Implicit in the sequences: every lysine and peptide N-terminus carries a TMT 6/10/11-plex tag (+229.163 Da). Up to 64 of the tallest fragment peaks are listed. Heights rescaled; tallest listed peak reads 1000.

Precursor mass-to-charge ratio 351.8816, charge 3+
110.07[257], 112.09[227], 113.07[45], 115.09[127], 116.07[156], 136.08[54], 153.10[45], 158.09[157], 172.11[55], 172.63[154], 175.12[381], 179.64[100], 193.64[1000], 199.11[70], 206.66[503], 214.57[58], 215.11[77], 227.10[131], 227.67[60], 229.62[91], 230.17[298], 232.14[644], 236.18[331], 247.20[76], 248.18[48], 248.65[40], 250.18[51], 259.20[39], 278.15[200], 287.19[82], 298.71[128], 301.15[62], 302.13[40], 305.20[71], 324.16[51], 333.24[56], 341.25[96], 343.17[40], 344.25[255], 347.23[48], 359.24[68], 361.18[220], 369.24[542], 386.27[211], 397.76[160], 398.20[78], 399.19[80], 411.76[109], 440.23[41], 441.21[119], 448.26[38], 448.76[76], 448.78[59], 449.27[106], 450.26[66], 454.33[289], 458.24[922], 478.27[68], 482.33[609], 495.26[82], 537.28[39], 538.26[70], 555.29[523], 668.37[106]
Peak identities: 175.12 [y1], 232.14 [y2], 361.18 [y3], 458.24 [y4], 229.62 [y4²⁺], 555.29 [y5], 278.15 [y5²⁺], 668.37 [y6], 386.27 [b1], 193.64 [b1²⁺], 250.18 [b2²⁺], 298.71 [b3²⁺], 347.23 [b4²⁺], 411.76 [b5²⁺], 158.09 [y1-NH3], 215.11 [y2-NH3], 343.17 [y3-H2O], 440.23 [y4-H2O], 441.21 [y4-NH3], 537.28 [y5-H2O], 538.26 [y5-NH3], 482.33 [b2-NH3], 199.11 [internal-PE-CO], 227.10 [internal-PE], 324.16 [internal-PPE], 112.09 [imm. R-NH3], 230.17 [cleaved tag]
First choice: RIPPEGR
Confidence in the match: 0.99
Other candidates: n/a
Precursor error: -6.1 ppm; Matched intensity: 59%; Backbone bonds with an ion: 6 of 6; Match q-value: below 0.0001; Taxon: Equus caballus; Residues the ladder does not order: none

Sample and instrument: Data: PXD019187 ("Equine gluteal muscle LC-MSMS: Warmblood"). The sample originates from Equus caballus. The sample: strain: Warmblood; material: gluteus medius muscle; mixed groups: myofibrillar myopathy and control horses in one TMT10 set; extract: RIPA buffer protein extract, tryptic peptides. Cleaved with trypsin. The mass spectrometer used for acquisition was Q Exactive HF.